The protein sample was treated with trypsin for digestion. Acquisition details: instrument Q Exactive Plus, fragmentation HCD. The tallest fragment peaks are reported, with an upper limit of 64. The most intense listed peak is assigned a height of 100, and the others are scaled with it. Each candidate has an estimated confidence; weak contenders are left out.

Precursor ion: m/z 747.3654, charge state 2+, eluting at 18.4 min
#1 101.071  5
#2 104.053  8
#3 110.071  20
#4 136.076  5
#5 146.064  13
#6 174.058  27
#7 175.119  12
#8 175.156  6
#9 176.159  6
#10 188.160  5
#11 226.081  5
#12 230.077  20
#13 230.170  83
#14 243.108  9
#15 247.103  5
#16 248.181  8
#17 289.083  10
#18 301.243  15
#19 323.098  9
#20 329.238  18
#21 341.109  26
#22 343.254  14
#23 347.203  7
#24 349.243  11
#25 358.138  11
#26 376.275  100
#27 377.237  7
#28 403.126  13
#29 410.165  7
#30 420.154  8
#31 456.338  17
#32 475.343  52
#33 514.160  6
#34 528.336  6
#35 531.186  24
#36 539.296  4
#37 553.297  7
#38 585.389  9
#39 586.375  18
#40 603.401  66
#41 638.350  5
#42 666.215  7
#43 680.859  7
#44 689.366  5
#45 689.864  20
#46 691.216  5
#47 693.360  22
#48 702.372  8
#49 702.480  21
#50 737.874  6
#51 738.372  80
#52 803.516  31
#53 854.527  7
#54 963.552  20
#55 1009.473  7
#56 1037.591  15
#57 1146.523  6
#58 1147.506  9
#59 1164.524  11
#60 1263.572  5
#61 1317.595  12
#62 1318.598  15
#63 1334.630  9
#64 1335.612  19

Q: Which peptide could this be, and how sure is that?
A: (+42.01)-MDNQC(+57.02)TVQVK(+229.16)
Confidence: 99%

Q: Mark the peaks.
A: Imm-Q 101.071, Imm-M 104.053, a1 146.064, b1 174.058, int. DN 230.077, tag ion 230.170, int. NQ 243.108, b2 289.083, y1 376.275, b3 403.126, y2 475.343, b4-NH3 514.160, b4 531.186, y3-H2O 585.389, y3-NH3 586.375, y3 603.401, b5 691.216, y5 803.516, y6 963.552